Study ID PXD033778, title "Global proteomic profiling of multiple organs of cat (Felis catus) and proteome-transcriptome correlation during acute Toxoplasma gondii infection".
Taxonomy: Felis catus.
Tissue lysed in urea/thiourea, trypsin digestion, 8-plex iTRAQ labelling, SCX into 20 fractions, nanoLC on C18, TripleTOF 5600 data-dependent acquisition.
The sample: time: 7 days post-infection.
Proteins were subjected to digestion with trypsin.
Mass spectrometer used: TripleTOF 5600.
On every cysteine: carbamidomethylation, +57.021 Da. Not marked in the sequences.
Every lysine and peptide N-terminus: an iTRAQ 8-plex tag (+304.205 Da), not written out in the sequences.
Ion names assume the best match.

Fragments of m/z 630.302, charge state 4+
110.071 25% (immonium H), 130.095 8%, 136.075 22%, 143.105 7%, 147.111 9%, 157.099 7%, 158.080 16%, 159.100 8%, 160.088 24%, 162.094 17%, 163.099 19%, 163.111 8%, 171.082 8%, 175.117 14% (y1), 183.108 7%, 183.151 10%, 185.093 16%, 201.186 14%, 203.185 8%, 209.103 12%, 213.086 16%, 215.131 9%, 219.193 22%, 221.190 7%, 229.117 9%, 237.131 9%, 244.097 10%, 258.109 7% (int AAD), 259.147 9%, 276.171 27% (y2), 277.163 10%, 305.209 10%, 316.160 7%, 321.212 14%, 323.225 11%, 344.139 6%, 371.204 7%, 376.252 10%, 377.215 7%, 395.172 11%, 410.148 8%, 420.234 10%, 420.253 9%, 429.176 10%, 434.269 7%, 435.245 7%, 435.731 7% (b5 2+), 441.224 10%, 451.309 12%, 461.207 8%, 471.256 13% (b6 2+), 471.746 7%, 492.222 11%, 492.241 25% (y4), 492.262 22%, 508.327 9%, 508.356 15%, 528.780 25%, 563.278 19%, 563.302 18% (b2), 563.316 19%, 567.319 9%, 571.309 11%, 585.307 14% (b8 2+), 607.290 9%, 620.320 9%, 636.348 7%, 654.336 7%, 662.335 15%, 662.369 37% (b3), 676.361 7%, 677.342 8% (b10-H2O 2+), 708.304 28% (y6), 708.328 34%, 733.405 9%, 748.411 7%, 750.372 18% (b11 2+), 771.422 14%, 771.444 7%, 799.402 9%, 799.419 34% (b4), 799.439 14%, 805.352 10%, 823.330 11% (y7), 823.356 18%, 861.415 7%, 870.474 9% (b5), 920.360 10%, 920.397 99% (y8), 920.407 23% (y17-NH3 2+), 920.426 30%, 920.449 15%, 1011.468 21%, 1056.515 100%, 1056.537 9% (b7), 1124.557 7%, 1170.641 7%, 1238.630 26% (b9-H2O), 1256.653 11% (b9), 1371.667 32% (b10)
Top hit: EEVHAADLSDQVPDTDSETR
Conf.: 99%
Explained intensity: 33% | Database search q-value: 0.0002 | Source protein: Complement C3 (C3, A0ABI8ASK7) | Protein's organism: Felis catus | Order taken from the database: E1-E2, T15-D16, S17-E18